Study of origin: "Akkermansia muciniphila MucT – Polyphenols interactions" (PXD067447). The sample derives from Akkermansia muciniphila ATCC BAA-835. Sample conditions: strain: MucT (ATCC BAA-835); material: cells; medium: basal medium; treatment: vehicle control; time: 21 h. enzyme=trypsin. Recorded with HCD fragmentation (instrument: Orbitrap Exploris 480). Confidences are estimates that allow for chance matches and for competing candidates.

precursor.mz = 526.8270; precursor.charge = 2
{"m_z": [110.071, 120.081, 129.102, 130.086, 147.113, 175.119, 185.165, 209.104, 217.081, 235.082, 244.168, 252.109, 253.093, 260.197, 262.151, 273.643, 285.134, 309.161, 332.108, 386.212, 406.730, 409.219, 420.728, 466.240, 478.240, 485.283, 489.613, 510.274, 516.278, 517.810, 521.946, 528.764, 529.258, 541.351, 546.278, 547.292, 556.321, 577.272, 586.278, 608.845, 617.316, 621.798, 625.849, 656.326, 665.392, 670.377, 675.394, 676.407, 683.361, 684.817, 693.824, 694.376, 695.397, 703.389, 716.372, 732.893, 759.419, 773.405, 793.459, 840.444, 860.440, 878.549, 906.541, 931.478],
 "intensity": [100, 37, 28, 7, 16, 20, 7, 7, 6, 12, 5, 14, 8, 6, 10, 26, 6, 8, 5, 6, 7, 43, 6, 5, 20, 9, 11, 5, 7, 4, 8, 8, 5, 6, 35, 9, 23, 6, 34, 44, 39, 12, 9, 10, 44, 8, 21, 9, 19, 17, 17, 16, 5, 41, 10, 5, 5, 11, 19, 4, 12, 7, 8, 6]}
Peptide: RPLTPEVLK [high]
Modified residues: none; Chemical formula: C48H85N13O13; Monoisotopic mass: 1051.6390 Da; Precursor error: +0.4 ppm; Share of listed intensity explained: 9%; Cleavages seen: 2 of 8; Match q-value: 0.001; From protein: Peptidase U32 (Amuc_0917, B2UQL4); Observed mass: 1051.639 Da; Order not shown by the fragments: R1-V7
Peak identities:
y1 +K 147.113
y2 +L 260.197
b7 793.459
b8 +L 906.541
y1-H2O 129.102
y1-NH3 130.086
a8 878.549
Further peaks fit a co-eluting peptide: TRQVAFHDTDASGVAHFSR (4+, m/z 526.26): y1 175.119, y2 262.151, b3 386.212, y3 409.219, b4 485.283, y4 546.278, b5 556.321, y5 617.316, b6 703.389, y7 773.405, b7 840.444, y8 860.440, y9 931.478